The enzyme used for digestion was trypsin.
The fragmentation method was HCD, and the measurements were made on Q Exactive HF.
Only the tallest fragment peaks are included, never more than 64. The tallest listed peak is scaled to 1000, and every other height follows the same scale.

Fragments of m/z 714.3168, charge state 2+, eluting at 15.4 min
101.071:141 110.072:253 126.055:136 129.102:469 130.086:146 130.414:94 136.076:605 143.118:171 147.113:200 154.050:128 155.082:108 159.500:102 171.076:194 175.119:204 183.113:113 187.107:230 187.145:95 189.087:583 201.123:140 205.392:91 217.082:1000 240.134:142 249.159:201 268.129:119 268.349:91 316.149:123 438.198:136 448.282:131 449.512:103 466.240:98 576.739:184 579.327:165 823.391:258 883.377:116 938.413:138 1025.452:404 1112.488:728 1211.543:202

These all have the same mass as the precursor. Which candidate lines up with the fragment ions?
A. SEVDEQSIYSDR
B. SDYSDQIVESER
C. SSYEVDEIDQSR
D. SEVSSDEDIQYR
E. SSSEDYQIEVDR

Choice D (SEVSSDEDIQYR). b and y ions matched to peaks: 5 for A, 1 for B, 1 for C, 10 for D and 1 for E.

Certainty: 99%
Peak identities: 101.071: imm(Q), 136.076: imm(Y), 175.119: y1, 187.107: int. VS, 189.087: a2, 217.082: b2, 316.149: b3, 466.240: y3, 579.327: y4, 823.391: y6, 938.413: y7, 1025.452: y8, 1112.488: y9, 1211.543: y10